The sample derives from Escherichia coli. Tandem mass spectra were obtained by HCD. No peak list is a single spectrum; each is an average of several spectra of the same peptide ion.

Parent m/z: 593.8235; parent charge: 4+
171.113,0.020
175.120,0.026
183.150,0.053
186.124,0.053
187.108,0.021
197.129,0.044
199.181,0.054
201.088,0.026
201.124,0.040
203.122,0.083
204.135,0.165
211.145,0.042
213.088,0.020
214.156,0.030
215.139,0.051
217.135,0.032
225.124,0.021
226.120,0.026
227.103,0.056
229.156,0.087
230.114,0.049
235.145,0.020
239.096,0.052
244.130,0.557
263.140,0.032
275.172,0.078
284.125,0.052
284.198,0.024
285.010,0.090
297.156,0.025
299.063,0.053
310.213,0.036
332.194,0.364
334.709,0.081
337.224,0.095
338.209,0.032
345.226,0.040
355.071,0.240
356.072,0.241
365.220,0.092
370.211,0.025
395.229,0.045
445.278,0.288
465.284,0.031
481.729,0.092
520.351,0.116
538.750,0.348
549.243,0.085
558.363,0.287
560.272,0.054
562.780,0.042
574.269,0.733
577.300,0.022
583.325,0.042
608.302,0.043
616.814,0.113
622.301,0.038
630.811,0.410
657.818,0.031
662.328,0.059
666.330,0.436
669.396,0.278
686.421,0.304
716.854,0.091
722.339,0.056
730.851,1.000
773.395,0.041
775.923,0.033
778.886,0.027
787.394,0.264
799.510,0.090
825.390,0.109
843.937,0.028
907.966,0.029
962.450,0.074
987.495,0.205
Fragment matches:
171.113  LG internal
186.124  y2-H2O
187.108  y2-NH3
201.088  AE internal
204.135  y2
275.172  y3
284.198  LLG internal
332.194  y4
370.211  NALA internal
445.278  y5
481.729  b7 2+
538.750  b8 2+
549.243  b4
558.363  y6
574.269  b9 2+
622.301  b10-NH3 2+
630.811  b10 2+
657.818  b11-NH3 2+
662.328  b5
666.330  b11 2+
669.396  y7-NH3
686.421  y7
722.339  b12-NH3 2+
730.851  b12 2+
778.886  b13-NH3 2+
787.394  b13 2+
799.510  y8
825.390  b6
843.937  b14 2+
907.966  b15 2+
962.450  b7
Top hit: RNYDIYHNALAELIQLLGAGK
ID confidence: 0.99
Mods: none | Formula: C107H170N30O31 | Intensity explained: 64% | Bonds covered: 16 of 20